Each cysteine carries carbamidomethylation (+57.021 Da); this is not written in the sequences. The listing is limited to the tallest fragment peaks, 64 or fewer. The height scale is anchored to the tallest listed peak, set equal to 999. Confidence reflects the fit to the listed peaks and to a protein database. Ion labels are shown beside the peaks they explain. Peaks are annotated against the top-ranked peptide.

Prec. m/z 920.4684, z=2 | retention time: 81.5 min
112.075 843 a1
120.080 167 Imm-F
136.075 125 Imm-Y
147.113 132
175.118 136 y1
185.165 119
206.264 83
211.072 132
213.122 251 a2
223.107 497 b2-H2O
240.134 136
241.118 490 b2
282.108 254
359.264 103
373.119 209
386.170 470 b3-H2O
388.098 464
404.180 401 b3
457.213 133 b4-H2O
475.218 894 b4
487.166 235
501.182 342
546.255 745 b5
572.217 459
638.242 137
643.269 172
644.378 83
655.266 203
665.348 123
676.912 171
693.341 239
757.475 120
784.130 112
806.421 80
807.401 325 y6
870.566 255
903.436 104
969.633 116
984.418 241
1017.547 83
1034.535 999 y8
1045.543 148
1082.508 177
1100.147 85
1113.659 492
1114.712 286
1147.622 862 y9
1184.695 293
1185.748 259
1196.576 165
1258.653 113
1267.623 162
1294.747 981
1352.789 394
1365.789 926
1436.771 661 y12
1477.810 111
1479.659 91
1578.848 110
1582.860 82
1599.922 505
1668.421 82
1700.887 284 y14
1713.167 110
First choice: [Acetyl]-PTYAAFINLLNNYQR
Estimated confidence: 99%
Modifications: acetylation on the N-terminus
Chemical formula: C85H126N22O24
Calculated mass: 1838.9315 Da
Precursor neutral mass: 1838.922 Da
Residues whose order the peaks leave open: N8-L9, L10-Q14

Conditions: The sample was sourced from Homo sapiens. Proteins were subjected to digestion with trypsin. Ions fragmented via HCD.